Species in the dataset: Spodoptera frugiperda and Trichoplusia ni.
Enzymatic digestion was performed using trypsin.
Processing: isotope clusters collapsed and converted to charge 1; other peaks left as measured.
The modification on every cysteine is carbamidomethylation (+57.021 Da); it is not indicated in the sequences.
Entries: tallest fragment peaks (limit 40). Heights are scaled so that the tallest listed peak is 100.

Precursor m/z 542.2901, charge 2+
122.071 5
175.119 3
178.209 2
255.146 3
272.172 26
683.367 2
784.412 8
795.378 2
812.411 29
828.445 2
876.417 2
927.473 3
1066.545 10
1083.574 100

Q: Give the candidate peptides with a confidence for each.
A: RNLMPAEPR
Reliability: 0.99
Other candidates: -

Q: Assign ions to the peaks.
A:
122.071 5 unassigned
175.119 3 y1
178.209 2 unassigned
255.146 3 y2-17
272.172 26 y2
683.367 2 b6
784.412 8 a7
795.378 2 b7-17
812.411 29 b7
828.445 2 unassigned
876.417 2 unassigned
927.473 3 y8
1066.545 10 unassigned
1083.574 100 precursor

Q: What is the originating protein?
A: polo kinase (LOC113492842, A0A7E5VDH5, Trichoplusia ni), residues 332 to 340.

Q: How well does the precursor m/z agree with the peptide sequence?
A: The calculated m/z equals 542.2900; accordingly, the error equals +0.1 ppm.